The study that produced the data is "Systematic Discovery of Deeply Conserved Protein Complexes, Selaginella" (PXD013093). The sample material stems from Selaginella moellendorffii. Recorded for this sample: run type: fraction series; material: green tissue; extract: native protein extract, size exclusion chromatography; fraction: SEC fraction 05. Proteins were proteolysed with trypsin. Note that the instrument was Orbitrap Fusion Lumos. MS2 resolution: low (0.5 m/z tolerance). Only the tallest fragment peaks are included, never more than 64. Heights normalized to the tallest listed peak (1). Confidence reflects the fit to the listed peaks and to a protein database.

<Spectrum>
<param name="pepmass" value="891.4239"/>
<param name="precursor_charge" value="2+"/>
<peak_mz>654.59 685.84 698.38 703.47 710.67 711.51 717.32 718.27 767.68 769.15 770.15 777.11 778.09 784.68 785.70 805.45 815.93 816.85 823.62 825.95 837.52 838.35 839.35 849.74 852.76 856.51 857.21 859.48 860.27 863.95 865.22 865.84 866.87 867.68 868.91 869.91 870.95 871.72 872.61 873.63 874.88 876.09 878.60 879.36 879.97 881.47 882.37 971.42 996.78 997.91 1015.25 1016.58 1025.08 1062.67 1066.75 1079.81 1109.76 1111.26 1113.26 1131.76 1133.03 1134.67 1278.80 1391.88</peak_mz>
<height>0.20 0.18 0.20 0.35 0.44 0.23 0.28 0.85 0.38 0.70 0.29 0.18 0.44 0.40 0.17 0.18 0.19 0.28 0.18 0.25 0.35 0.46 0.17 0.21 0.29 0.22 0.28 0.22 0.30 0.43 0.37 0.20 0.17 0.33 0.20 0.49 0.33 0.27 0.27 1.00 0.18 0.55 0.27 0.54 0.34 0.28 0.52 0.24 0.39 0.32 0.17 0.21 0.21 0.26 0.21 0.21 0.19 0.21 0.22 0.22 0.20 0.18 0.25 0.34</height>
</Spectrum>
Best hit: NLYIM(ox)DAELGEDGGIR [0.99]
Mods: oxidation on M5 | Molecular formula: C75H120N20O28S | Monoisotopic mass: 1780.8302 Da | Precursor mass error: +1.7 ppm | Matched intensity: 16% | Protein match: Dipeptidylpeptidase IV N-terminal domain-containing protein (SELMODRAFT_121622, D8SPD4) | Species: Selaginella moellendorffii | Order not fixed by the main ion series: N1-L2, E8-L9, G10-R16
Fragment matches:
  882.37 prec-H2O²⁺
  778.09 y14²⁺
  703.47 y7
  837.52 b7
  1391.88 y13
  1062.67 b9-NH3
  1278.80 y12
  1131.76 y11
  1016.58 y10
  1079.81 b9